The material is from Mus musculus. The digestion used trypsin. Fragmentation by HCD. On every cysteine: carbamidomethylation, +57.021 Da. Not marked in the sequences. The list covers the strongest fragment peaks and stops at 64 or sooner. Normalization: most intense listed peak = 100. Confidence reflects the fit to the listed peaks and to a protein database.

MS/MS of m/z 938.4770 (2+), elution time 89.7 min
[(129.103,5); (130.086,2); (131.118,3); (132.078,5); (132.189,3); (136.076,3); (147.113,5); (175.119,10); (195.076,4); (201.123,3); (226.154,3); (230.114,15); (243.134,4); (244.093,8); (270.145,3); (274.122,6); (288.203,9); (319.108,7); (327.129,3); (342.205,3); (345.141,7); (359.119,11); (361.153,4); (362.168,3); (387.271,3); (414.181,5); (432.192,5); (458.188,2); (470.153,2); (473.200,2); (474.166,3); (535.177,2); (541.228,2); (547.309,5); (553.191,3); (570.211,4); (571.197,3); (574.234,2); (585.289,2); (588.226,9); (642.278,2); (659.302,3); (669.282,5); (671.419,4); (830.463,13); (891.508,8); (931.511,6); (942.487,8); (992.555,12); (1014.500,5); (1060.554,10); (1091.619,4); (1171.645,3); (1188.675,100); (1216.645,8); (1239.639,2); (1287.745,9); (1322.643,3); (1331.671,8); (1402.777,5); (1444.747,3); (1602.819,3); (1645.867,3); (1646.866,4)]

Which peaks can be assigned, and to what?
{"129.10": "y1-H2O", "130.09": "y1-NH3", "147.11": "y1", "274.12": "b2", "361.15": "b3", "414.18": "b4-H2O", "432.19": "b4", "547.31": "y5", "830.46": "y8", "931.51": "y9", "1060.55": "y10", "1216.65": "y12", "1331.67": "y13", "1444.75": "y14", "1602.82": "y16"}

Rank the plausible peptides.
  ICSALDGVETPSVTEAVK, very strong, 99%

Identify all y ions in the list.
y1, y5, y8, y9, y10, y12, y13, y14 and y16.

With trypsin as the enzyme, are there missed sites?
No missed sites.

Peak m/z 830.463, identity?
Peak m/z 830.463 -> y8: the last 8 residues (PSVTEAVK), charge 1+.